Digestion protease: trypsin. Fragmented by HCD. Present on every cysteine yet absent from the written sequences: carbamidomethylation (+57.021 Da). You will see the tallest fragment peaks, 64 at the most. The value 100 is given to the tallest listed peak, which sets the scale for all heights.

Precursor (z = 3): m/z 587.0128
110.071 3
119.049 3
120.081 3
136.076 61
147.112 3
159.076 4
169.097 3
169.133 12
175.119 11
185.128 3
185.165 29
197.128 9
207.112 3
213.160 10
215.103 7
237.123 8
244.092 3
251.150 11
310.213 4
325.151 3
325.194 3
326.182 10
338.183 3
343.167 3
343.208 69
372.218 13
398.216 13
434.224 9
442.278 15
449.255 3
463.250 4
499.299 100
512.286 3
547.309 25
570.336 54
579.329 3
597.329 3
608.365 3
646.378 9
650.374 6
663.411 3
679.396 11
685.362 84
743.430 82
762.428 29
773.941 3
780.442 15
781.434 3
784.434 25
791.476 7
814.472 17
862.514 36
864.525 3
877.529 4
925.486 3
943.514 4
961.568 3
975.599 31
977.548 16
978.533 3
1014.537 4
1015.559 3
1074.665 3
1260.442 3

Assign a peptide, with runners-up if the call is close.
LVSLHIQALVDAGVPAR 99%

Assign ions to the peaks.
110.071	H immonium
169.097	int. PA
169.133	int. VP-CO
175.119	y1
185.128	int. AL
185.165	a2
197.128	int. VP
213.160	b2
215.103	int. VD
244.092	int. DAG
251.150	int. LH
326.182	y3-NH3
338.183	int. SLH
343.208	y3
442.278	y4
499.299	y5
570.336	y6
650.374	b13-H2O 2+
685.362	y7
773.941	y15 2+
784.434	y8
791.476	b7
814.472	y16-H2O 2+
862.514	b8
975.599	b9
1074.665	b10